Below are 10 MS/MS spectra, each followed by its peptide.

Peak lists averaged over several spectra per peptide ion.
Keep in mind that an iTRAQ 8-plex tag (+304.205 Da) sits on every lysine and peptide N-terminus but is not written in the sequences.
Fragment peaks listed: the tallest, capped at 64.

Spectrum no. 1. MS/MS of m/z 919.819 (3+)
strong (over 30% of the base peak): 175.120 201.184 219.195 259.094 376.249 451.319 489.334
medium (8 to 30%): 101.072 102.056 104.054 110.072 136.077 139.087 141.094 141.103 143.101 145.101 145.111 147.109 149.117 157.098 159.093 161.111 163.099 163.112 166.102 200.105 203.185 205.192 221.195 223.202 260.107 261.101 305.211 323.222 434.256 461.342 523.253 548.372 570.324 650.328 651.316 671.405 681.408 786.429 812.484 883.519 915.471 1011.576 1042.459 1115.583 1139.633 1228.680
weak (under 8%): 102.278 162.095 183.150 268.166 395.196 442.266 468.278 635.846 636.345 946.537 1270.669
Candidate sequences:
  ALPPEAQQMMQLSIEN[Deamidated]GYK (prob. 99%)
Labelled peaks: [(489.334, "b2"), (376.249, "b1"), (451.319, "y1"), (671.405, "y3"), (136.077, "imm(Y)"), (101.072, "imm(Q)"), (305.211, "intact tag"), (651.316, "internal PPEAQQ"), (104.054, "imm(M)"), (915.471, "y5"), (786.429, "y4"), (1139.633, "b8"), (1115.583, "y7"), (523.253, "internal PPEAQ"), (1011.576, "b7"), (812.484, "b5"), (461.342, "a2"), (1228.680, "y8"), (883.519, "b6"), (102.056, "imm(E)"), (1270.669, "b9"), (442.266, "internal QLSI"), (395.196, "internal PPEA")]

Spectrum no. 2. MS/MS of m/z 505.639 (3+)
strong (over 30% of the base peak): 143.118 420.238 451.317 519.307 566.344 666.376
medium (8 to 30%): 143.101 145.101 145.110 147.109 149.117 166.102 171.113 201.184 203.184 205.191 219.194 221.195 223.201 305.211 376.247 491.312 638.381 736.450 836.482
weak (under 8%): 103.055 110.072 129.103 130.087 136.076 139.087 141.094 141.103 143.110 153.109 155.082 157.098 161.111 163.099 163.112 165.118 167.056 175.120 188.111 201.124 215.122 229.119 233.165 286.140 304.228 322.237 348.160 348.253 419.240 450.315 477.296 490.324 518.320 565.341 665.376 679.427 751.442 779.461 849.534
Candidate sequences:
  DVFLGLDK (prob. 99%)
Labelled peaks: [(420.238, "b1"), (519.307, "b2"), (666.376, "b3"), (566.344, "y2"), (451.317, "y1"), (143.118, "internal LG-CO"), (736.450, "y4"), (836.482, "b5"), (638.381, "a3"), (491.312, "a2"), (171.113, "internal LG"), (305.211, "intact tag"), (779.461, "b4"), (679.427, "y3"), (229.119, "internal LD"), (201.124, "internal LD-CO"), (849.534, "y5"), (286.140, "internal GLD")]

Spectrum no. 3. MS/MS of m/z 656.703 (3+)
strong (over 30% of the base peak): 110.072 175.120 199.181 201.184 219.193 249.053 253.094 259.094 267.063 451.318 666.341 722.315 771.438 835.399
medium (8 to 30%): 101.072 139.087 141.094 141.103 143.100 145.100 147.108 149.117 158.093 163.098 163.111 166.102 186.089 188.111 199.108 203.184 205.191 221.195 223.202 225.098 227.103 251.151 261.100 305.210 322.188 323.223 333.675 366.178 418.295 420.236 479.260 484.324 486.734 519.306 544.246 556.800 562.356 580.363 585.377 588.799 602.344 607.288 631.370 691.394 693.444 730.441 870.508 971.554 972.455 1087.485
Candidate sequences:
  DVM[Oxidation]PEVNAVLEK (prob. 90%)
Labelled peaks: [(666.341, "b3"), (451.318, "y1"), (693.444, "y3"), (519.306, "b2"), (420.236, "b1"), (580.363, "y2"), (305.210, "intact tag"), (562.356, "y2-H2O"), (602.344, "b3-CH4SO")]

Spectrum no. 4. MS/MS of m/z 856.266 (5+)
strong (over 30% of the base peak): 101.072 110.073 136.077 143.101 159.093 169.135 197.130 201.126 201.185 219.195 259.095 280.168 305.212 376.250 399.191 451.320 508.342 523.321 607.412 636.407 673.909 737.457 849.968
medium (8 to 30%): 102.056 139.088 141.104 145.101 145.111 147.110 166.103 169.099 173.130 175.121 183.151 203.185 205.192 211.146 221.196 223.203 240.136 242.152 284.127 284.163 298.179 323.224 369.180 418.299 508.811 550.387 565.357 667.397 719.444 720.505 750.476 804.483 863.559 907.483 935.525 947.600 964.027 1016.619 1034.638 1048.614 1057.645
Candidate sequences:
  AFITPLSLQAVSGYPVSDSLLDPAAEAAMGHIELGK (prob. 90%)
Labelled peaks: [(451.320, "y1"), (737.457, "b4"), (136.077, "imm(Y)"), (849.968, "y14 2+"), (110.073, "imm(H)"), (280.168, "internal PLS-H2O"), (305.212, "intact tag"), (101.072, "imm(Q)"), (508.342, "y2"), (636.407, "b3"), (399.191, "internal PVSD"), (523.321, "b2"), (376.250, "b1"), (907.483, "y15 2+"), (1016.619, "b7-H2O"), (284.163, "internal PVS"), (947.600, "b6"), (1034.638, "b7"), (102.056, "imm(E)"), (750.476, "y4"), (1057.645, "y7"), (863.559, "y5"), (284.127, "internal DPA"), (964.027, "y16 2+"), (240.136, "internal PAA"), (719.444, "b4-H2O"), (298.179, "internal PLS"), (369.180, "internal PAAE")]

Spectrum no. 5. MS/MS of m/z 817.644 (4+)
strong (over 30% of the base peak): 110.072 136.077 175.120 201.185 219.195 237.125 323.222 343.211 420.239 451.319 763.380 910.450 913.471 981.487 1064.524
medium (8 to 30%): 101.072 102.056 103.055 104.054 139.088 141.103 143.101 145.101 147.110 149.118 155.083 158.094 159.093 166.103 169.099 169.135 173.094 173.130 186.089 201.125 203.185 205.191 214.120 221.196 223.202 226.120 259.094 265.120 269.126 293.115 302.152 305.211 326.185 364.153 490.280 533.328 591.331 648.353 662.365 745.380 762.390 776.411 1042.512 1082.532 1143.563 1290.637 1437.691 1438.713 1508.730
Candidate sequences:
  DLN[Deamidated]DFATVNATYEAFFTEHNATFPAR (prob. 99%)
Labelled peaks: [(763.380, "b4"), (136.077, "imm(Y)"), (420.239, "b1"), (110.072, "imm(H)"), (910.450, "b5"), (1064.524, "b7-H2O"), (175.120, "y1"), (343.211, "y3"), (913.471, "y8"), (981.487, "b6"), (237.125, "internal TY-CO"), (1143.563, "y10"), (173.130, "internal TV-CO"), (776.411, "y7"), (1290.637, "y11"), (533.328, "b2"), (648.353, "b3"), (305.211, "intact tag"), (265.120, "internal TY"), (102.056, "imm(E)"), (186.089, "internal NA"), (201.125, "internal TV"), (145.101, "internal AT-CO"), (141.103, "internal PA-CO"), (1438.713, "y12 iso1"), (293.115, "internal YE"), (745.380, "b4-H2O"), (1082.532, "b7"), (662.365, "y6"), (1437.691, "y12"), (364.153, "internal YEA"), (1042.512, "y9"), (490.280, "y4"), (158.094, "y1-NH3"), (326.185, "y3-NH3"), (173.094, "internal AT"), (155.083, "internal AT-H2O"), (169.099, "internal PA"), (591.331, "y5"), (1508.730, "y13"), (214.120, "internal VN")]

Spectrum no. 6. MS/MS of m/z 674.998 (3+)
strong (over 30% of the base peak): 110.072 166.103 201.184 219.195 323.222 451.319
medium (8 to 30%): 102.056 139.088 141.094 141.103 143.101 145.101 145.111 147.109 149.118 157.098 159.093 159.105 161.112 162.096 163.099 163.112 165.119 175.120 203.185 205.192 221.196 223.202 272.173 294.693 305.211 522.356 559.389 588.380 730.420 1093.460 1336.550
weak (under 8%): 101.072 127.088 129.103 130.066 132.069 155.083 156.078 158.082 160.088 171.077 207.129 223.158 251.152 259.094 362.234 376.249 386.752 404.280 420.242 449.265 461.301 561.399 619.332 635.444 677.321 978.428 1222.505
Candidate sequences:
  C[Pyro-carbamidomethyl]QTWDDENVHK (prob. 99%)
Labelled peaks: [(110.072, "imm(H)"), (451.319, "y1"), (294.693, "y2 2+"), (305.211, "intact tag"), (588.380, "y2"), (1093.460, "b6"), (159.093, "imm(W)"), (1336.550, "b8"), (102.056, "imm(E)"), (978.428, "b5"), (677.321, "b3"), (101.072, "imm(Q)"), (1222.505, "b7")]

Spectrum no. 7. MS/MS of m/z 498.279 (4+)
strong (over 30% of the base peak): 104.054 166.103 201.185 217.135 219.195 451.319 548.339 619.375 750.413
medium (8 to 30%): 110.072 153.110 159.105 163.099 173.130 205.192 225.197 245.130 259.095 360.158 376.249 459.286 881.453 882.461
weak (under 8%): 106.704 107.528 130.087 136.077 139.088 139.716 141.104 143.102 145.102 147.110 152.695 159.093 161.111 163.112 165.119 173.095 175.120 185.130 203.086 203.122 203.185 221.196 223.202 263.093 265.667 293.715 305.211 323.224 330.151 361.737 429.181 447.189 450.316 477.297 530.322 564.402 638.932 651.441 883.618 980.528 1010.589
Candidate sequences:
  ATAAMMVPFDSIK (prob. 99%)
Labelled peaks: [(451.319, "y1"), (104.054, "imm(M)"), (750.413, "b5"), (619.375, "b4"), (217.135, "internal PF-CO"), (548.339, "b3"), (360.158, "internal PFD"), (376.249, "b1"), (245.130, "internal PF"), (882.461, "b6 iso1"), (459.286, "b2-H2O"), (881.453, "b6"), (477.297, "b2"), (305.211, "intact tag"), (447.189, "internal PFDS"), (980.528, "b7"), (530.322, "b3-H2O"), (564.402, "y2"), (203.086, "internal AM"), (1010.589, "y6"), (651.441, "y3"), (263.093, "internal MM"), (173.095, "internal TA")]

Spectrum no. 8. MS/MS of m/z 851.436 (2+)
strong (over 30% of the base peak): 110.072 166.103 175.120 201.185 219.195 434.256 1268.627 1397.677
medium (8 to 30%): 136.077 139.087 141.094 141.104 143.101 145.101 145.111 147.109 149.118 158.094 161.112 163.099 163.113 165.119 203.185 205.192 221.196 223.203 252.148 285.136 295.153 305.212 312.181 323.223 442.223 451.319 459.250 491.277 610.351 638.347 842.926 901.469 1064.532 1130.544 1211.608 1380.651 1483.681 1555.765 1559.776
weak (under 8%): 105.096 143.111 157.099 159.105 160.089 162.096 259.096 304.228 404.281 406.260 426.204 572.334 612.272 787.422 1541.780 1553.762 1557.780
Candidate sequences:
  EGFYNNTIFHR (prob. 99%)
Labelled peaks: [(175.120, "y1"), (434.256, "b1"), (110.072, "imm(H)"), (1268.627, "y10"), (491.277, "b2"), (295.153, "y2-NH3"), (459.250, "y3"), (638.347, "b3"), (305.212, "intact tag"), (1064.532, "y8"), (312.181, "y2"), (136.077, "imm(Y)"), (842.926, "precursor-NH3 2+"), (610.351, "a3"), (442.223, "y3-NH3"), (901.469, "y7"), (285.136, "internal FH"), (158.094, "y1-NH3"), (1130.544, "b7"), (1211.608, "y9"), (406.260, "a1"), (572.334, "y4"), (787.422, "y6")]

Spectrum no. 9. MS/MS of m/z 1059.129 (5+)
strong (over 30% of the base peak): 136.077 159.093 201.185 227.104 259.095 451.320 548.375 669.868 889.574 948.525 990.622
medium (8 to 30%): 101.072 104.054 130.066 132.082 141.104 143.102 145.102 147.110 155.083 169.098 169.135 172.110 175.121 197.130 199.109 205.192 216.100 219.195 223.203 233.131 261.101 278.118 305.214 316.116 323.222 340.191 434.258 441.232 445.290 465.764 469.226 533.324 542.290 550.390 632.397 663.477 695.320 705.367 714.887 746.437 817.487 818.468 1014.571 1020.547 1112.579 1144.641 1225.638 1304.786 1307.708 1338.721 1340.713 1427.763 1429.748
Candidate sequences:
  EVVNTTYNLWDYGYGAFWPEPGWGAPYYTN[Deamidated]AVSQVTPELVK (prob. 90%)
Labelled peaks: [(136.077, "imm(Y)"), (159.093, "imm(W)"), (889.574, "y5"), (451.320, "y1"), (227.104, "internal PE"), (948.525, "b6"), (990.622, "y6"), (550.390, "y2"), (445.290, "y5 2+"), (1338.721, "b9"), (1225.638, "b8"), (533.324, "b2"), (434.258, "b1"), (199.109, "internal TP"), (632.397, "b3"), (469.226, "internal PGWGA"), (305.214, "intact tag"), (216.100, "internal NT"), (1304.786, "y9"), (663.477, "y3"), (169.098, "internal AP"), (746.437, "b4"), (141.104, "internal AP-CO"), (278.118, "internal YN"), (101.072, "imm(Q)"), (155.083, "internal PG"), (340.191, "internal PEL"), (441.232, "internal TPEL")]

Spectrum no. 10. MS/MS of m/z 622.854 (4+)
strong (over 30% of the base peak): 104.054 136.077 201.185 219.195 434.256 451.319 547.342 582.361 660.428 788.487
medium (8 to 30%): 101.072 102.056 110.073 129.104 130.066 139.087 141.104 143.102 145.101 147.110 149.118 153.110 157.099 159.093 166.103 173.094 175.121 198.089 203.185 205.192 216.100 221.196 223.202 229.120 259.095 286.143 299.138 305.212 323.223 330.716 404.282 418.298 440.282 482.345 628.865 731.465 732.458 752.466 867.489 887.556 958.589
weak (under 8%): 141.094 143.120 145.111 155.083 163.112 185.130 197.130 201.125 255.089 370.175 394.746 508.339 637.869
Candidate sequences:
  ELLAGVATNTAYLDGLMK (prob. 99%)
Labelled peaks: [(451.319, "y1"), (136.077, "imm(Y)"), (547.342, "b2"), (788.487, "b5"), (582.361, "y2"), (434.256, "b1"), (660.428, "b3"), (104.054, "imm(M)"), (305.212, "intact tag"), (887.556, "b6"), (731.465, "b4"), (129.104, "internal GV-CO"), (216.100, "internal TN"), (145.101, "internal AT-CO"), (102.056, "imm(E)"), (752.466, "y4"), (958.589, "b7"), (867.489, "y5"), (157.099, "internal GV"), (173.094, "internal AT"), (229.120, "internal LD"), (198.089, "internal TN-H2O"), (732.458, "b4 iso1"), (286.143, "internal LDG"), (185.130, "internal LA"), (201.125, "internal LD-CO"), (155.083, "internal AT-H2O")]

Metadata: Species: Escherichia coli. The fragmentation method was HCD.